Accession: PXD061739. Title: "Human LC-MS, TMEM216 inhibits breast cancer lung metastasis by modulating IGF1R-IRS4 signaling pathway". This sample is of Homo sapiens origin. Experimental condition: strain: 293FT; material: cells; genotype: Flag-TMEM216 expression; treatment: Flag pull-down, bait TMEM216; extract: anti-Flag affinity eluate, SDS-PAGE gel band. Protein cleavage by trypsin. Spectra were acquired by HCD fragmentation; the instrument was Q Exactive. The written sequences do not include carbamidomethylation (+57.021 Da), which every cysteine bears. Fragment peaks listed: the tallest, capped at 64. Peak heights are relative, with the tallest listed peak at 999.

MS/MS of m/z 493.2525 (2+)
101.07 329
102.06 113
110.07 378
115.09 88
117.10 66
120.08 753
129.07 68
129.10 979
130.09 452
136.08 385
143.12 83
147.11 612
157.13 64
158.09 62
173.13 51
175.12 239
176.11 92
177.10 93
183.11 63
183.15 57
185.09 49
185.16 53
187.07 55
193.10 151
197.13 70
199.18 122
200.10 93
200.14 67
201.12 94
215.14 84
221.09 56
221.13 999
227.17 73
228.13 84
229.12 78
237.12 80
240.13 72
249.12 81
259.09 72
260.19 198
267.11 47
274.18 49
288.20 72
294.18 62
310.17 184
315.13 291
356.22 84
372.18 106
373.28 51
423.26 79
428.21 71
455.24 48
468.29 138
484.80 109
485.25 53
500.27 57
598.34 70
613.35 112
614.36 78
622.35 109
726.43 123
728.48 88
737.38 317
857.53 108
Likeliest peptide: TFDAQLYK 98%
Mods: none; Precursor error: -1.2 ppm; Matched intensity: 56%; Bond coverage: 5 of 7; Order taken from the database: T1-F2, A4-Q5
Marked peaks:
101.07	immonium Q
120.08	immonium F
129.10	y(1)-H2O+
130.09	y(1)-NH3+
136.08	immonium Y
147.11	y(1)+
221.13	a(2)+
249.12	b(2)+
310.17	y(2)+
315.13	internal-DAQ
423.26	y(3)+
428.21	internal-DAQL
622.35	y(5)+
737.38	y(6)+